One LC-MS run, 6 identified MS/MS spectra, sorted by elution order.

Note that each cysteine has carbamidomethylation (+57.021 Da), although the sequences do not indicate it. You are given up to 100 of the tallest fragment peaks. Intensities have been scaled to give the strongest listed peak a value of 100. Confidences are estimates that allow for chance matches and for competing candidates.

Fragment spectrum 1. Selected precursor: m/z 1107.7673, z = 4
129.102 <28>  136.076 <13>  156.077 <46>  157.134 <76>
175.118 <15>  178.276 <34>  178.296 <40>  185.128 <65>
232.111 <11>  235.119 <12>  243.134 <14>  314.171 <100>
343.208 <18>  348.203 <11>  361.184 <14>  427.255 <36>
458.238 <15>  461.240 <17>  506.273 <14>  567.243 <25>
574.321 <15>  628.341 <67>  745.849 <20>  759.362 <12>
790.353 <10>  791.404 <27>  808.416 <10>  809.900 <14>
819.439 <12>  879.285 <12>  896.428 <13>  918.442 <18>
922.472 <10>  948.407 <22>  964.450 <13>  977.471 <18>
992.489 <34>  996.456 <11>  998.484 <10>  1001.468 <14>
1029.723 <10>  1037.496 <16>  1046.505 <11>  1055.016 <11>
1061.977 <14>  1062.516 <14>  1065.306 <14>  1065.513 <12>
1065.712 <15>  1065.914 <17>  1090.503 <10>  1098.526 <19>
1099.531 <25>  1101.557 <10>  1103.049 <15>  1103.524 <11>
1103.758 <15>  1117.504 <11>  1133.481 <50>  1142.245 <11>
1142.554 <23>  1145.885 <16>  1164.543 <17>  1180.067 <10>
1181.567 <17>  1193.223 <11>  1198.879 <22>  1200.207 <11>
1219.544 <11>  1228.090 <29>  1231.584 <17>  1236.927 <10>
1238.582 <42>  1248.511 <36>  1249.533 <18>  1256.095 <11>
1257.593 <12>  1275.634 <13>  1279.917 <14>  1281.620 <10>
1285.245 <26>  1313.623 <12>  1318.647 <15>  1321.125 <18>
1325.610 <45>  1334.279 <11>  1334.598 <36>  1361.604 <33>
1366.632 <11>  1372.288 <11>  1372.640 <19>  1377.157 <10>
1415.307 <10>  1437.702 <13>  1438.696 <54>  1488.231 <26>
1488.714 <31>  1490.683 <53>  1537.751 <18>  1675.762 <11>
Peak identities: y1 at 156.077, a2 at 157.134, b2 at 185.128, b3 at 314.171, b4 at 427.255, y4 at 458.238, y10++ at 567.243, b5 at 574.321, y6 at 628.341, b24+++ at 918.442, y8 at 948.407, y27+++ at 992.489, y20-H2O++ at 1103.524, y10 at 1133.481, y32+++ at 1198.879, y23-NH3++ at 1231.584, y11 at 1248.511, y34+++ at 1285.245, y35+++ at 1334.279, y12 at 1361.604, y25-H2O++ at 1366.632, b24++ at 1377.157, y27++ at 1488.231
Match: AIELFCVCTNEDPKDRPSAAHIVEALELDGQCCGLSSKH selected as M+1
P(correct): 85%
Modified residues: only the fixed ones; Taxon: Mus musculus

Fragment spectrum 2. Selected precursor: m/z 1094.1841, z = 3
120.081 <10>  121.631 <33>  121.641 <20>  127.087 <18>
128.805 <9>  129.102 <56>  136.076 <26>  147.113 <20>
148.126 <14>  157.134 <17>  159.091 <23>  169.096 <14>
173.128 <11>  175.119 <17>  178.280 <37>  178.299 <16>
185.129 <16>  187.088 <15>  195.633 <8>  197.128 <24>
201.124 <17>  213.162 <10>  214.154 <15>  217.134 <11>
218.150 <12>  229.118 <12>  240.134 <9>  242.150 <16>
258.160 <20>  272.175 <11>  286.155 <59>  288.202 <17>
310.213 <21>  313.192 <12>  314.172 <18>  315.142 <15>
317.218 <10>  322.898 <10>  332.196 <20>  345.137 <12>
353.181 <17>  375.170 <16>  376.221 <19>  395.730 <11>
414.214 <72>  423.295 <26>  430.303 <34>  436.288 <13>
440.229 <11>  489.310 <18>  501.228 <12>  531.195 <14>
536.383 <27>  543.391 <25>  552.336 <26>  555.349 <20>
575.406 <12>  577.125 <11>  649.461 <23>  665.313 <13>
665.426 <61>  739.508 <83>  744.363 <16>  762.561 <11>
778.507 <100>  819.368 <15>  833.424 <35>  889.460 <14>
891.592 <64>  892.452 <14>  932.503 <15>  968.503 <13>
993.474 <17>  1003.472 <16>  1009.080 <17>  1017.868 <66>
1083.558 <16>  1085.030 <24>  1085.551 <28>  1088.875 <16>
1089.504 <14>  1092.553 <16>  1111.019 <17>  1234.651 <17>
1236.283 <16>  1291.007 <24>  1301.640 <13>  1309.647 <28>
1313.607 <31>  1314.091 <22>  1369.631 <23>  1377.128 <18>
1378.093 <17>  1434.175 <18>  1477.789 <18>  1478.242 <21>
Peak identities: y1-H2O at 129.102, y1 at 147.113, immonium W at 159.091, y2-NH3 at 201.124, y2 at 218.150, a2 at 258.160, b2 at 286.155, y3 at 332.196, b3 at 414.214, y7 at 833.424, y8 at 932.503, y18++ at 1003.472, y25++ at 1377.128
Match: VWQIQSCSALTGEGVQDGMNWVCKNVNAK selected as M+1
P(correct): 85%
Modified residues: only the fixed ones; Taxon: Mus musculus

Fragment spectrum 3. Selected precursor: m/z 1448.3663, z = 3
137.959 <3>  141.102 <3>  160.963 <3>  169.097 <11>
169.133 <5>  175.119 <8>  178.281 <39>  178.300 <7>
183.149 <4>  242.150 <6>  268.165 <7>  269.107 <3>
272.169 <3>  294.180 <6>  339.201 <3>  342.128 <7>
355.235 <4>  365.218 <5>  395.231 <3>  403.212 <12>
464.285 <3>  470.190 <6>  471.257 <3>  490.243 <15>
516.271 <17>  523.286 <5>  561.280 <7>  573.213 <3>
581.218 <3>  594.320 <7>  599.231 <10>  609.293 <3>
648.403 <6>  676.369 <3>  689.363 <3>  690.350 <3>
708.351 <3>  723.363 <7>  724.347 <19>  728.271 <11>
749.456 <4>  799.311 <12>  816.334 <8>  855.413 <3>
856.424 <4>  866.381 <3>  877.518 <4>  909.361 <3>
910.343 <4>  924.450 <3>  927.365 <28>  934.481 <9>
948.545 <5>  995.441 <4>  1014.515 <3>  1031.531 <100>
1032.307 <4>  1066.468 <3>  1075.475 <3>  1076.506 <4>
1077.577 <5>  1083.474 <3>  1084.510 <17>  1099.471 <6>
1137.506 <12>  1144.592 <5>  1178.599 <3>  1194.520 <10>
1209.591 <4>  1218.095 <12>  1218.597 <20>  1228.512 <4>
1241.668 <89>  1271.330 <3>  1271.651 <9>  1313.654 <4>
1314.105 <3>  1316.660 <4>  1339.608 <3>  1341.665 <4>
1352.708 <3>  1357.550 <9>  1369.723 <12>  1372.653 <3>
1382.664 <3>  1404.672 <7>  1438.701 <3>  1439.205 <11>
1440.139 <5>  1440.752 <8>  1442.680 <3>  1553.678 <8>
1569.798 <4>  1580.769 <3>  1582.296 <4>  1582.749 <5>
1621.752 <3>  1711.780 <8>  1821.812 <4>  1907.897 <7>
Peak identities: int(PA-CO) at 141.102, int(PA) at 169.097, y1 at 175.119, b2 at 242.150, int(VPA) at 268.165, int(PPV) at 294.180, int(QLP) at 339.201, int(PED) at 342.128, b3 at 355.235, int(PVPA) at 365.218, int(PPVT) at 395.231, y3 at 403.212, int(PVPAV) at 464.285, int(PEDQ) at 470.190, int(PPIY) at 471.257, y4 at 490.243, y9++ at 516.271, int(PPVTQ) at 523.286, y5 at 561.280, int(PPVTQA) at 594.320, int(PEDQE) at 599.231, b6 at 648.403, y12-H2O++ at 676.369, y6 at 724.347, int(PEDQEE) at 728.271, b7 at 749.456, b8 at 877.518, y8 at 934.481, b9 at 948.545, y9-NH3 at 1014.515, y9 at 1031.531, b10 at 1077.577, y19++ at 1084.510, y22-NH3++ at 1209.591, y22++ at 1218.095, y22++ iso1 at 1218.597, y11 at 1241.668, y12-NH3 at 1352.708, y12 at 1369.723, y13 at 1440.752, y14 at 1569.798, b14 at 1582.749, b15 at 1711.780, b17 at 1907.897
Match: LQLPPVTQAETCDEEPVPAVPEDQEEAQPLPPIYASPMR selected as M+1
P(correct): 98%
Modified residues: only the fixed ones; Taxon: Mus musculus

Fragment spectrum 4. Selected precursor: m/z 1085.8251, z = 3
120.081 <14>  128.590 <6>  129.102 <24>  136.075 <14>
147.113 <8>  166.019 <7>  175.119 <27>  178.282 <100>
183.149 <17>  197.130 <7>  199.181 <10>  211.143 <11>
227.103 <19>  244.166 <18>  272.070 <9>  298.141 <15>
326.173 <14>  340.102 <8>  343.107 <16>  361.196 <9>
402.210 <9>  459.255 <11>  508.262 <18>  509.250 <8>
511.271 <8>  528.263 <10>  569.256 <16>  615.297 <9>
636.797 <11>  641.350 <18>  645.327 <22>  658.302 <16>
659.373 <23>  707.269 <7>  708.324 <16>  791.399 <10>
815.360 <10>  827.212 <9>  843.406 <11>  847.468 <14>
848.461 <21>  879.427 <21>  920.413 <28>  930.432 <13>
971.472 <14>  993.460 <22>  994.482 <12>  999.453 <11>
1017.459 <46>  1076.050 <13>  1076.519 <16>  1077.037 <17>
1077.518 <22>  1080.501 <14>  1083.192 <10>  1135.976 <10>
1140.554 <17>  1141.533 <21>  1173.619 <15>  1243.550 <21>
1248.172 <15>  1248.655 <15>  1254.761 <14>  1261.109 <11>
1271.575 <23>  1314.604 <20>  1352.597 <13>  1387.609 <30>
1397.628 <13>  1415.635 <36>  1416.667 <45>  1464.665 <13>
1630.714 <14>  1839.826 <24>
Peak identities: immonium F at 120.081, y1 at 175.119, int(PEA) at 298.141, int(PLD) at 326.173, y2 at 361.196, b4 at 402.210, y3 at 508.262, int(PLDQD) at 569.256, y4 at 645.327, b15++ at 708.324, y12++ at 815.360, b9 at 843.406, y6 at 879.427, y14++ at 920.413, b10 at 930.432, y7 at 993.460, b11-H2O at 999.453, b11 at 1017.459, y8 at 1140.554, b13 at 1243.550, y9 at 1271.575, b14 at 1314.604, b15-H2O at 1397.628, b15 at 1415.635, y14 at 1839.826
Match: SASRPDAGTSSPEATPLDQDMFNSFHFWR selected as M+1
P(correct): 99%
Modified residues: none; Taxon: Mus musculus

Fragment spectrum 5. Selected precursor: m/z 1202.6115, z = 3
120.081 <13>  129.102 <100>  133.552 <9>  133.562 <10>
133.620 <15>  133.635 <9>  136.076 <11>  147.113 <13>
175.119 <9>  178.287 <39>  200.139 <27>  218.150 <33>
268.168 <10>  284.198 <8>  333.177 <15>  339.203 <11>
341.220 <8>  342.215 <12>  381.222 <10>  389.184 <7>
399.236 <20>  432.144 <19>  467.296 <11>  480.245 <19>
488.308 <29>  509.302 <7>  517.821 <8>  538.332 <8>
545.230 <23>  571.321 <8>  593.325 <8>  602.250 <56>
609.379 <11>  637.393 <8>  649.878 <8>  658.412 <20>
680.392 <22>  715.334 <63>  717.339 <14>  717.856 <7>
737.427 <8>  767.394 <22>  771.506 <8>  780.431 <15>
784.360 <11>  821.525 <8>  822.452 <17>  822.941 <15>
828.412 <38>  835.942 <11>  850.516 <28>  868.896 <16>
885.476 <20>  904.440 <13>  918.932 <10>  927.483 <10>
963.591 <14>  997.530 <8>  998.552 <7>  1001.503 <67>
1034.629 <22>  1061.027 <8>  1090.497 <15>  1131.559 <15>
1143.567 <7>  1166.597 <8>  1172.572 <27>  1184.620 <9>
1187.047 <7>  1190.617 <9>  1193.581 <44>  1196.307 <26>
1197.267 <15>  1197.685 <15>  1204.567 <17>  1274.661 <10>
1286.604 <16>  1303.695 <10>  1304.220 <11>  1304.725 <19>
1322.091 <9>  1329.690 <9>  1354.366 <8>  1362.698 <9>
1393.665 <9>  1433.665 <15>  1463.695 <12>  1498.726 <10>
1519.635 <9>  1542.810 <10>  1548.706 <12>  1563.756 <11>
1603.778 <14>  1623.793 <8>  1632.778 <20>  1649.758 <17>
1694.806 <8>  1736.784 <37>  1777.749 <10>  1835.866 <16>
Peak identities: immonium F at 120.081, y1-H2O at 129.102, immonium Y at 136.076, y1 at 147.113, y2-H2O at 200.139, y2 at 218.150, int(GPL) at 268.168, int(GIL) at 284.198, y3 at 333.177, int(GPLA) at 339.203, b4 at 342.215, b5-H2O at 381.222, b5 at 399.236, y4 at 480.245, b12-NH3++ at 509.302, b12++ at 517.821, y5 at 593.325, b7 at 609.379, b14++ at 649.878, y13++ at 717.339, b9 at 737.427, y7 at 767.394, b17++ at 835.942, b10 at 850.516, y16++ at 868.896, b18++ at 885.476, y8 at 904.440, b11 at 963.591, y9 at 1001.503, b12 at 1034.629, y11 at 1172.572, b13 at 1197.685, y22++ at 1204.567, y12 at 1286.604, y13 at 1433.665, y28++ at 1498.726, b16 at 1542.810, y14 at 1548.706, y30++ at 1603.778, y31-NH3++ at 1623.793, y15 at 1649.758, y16 at 1736.784, y17 at 1835.866
Match: AAAKGPLAGILAYTEDQVVSTDFNGNPHSSIFDAK selected as M+1
P(correct): 90%
Modified residues: none; Taxon: Mus musculus

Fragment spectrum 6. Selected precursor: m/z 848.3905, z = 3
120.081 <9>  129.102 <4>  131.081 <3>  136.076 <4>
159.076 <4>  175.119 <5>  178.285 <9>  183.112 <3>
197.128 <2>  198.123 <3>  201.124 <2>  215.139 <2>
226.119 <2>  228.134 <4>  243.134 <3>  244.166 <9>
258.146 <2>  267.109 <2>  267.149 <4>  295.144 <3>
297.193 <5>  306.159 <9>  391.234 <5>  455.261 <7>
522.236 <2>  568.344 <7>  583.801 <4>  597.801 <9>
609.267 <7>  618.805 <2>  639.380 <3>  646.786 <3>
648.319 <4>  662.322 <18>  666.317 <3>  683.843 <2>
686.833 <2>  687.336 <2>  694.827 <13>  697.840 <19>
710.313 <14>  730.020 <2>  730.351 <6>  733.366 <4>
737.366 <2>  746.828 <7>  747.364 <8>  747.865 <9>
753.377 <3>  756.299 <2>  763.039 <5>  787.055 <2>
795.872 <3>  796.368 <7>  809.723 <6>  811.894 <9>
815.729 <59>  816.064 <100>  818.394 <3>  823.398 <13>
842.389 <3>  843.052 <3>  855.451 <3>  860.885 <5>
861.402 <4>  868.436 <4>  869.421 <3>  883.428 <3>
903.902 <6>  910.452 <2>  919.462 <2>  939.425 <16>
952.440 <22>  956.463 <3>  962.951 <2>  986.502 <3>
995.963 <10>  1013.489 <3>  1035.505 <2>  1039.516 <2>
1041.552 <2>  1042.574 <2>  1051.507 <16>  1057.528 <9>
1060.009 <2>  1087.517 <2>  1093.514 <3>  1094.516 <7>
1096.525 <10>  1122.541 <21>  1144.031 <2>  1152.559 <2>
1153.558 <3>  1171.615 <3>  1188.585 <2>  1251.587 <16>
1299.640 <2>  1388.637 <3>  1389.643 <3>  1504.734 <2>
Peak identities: a2 at 131.081, b2 at 159.076, y1 at 175.119, int(LT-H2O) at 197.128, int(LT) at 215.139, b5-H3PO4++ at 228.134, int(EL) at 243.134, b3 at 258.146, int(HE) at 267.109, y2 at 306.159, b5-H3PO4 at 455.261, y4 at 522.236, b6-H3PO4 at 568.344, b12-H3PO4++ at 597.801, y5 at 609.267, b7-H3PO4 at 639.380, b12++ at 646.786, b13-H3PO4++ at 662.322, b6 at 666.317, y12++ at 694.827, b14-H3PO4++ at 697.840, y6 at 710.313, y13++ at 730.351, b7 at 737.366, b14++ at 746.828, y14++ at 795.872, b15++ at 796.368, b16-H3PO4++ at 811.894, precursor-H3PO4+++ at 815.729, precursor-H3PO4+++ iso1 at 816.064, y7 at 823.398, precursor-H2O+++ at 842.389, b9-H3PO4 at 855.451, b16++ at 860.885, b17-H3PO4++ at 868.436, y16++ at 903.902, y17++ at 939.425, y8 at 952.440, b10-H3PO4 at 986.502, y18++ at 995.963, y9 at 1051.507, b11-H3PO4 at 1057.528, y19++ at 1060.009, y20-H3PO4++ at 1094.516, y10 at 1122.541, y11 at 1251.587, y12 at 1388.637, y12 iso1 at 1389.643
Match: SAVS(+79.97)KIASEMAHEAVELTSSEMR
P(correct): 99%
Modified residues: phosphorylation on S4

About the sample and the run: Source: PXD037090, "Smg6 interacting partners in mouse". Origin (species): Mus musculus. Recorded for this sample: material: chromatoid body from testis; genotype: control (Smg6 floxed, Ngn3-Cre negative); extract: DDX4 immunoprecipitation (chromatoid body isolation). The peptides come from proteins digested with trypsin. Spectra from LTQ Orbitrap Elite, fragmentation method HCD.